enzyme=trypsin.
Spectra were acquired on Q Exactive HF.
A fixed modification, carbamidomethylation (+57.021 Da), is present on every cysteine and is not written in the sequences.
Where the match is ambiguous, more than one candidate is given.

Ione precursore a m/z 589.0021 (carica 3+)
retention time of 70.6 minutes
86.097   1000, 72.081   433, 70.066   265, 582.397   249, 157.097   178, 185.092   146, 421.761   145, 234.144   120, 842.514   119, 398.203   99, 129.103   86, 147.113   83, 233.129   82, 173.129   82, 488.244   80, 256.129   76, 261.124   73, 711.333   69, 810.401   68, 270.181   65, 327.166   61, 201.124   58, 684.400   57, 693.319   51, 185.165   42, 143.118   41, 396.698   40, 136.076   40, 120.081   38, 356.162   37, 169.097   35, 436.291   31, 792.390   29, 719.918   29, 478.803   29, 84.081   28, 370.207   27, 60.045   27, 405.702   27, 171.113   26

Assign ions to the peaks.
147.113 is y1, 582.397 is y5, 842.514 is y7, 421.761 is y7^2, 684.400 is y12^2, 719.918 is y13^2, 185.092 is b2, 256.129 is b3, 327.166 is b4, 398.203 is b5, 711.333 is b8, 810.401 is b9, 129.103 is y1-H2O, 693.319 is b8-H2O, 792.390 is b9-H2O, 60.045 is a1, 157.097 is a2, 370.207 is a5, 169.097 is int(PA), 233.129 is int(PY-CO), 261.124 is int(PY), 436.291 is int(PPIK), 70.066 is imm. P, 72.081 is imm. V, 84.081 is imm. K-NH3, 86.097 is imm. L/I, 136.076 is imm. Y

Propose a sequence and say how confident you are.
SPAAAPESVLPYPPIKK
Probability: 0.99

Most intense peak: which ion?
You are looking at imm. L/I at m/z 86.097, which corresponds to the immonium ion of leucine or isoleucine.

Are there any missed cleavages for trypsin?
missed=1; after K16.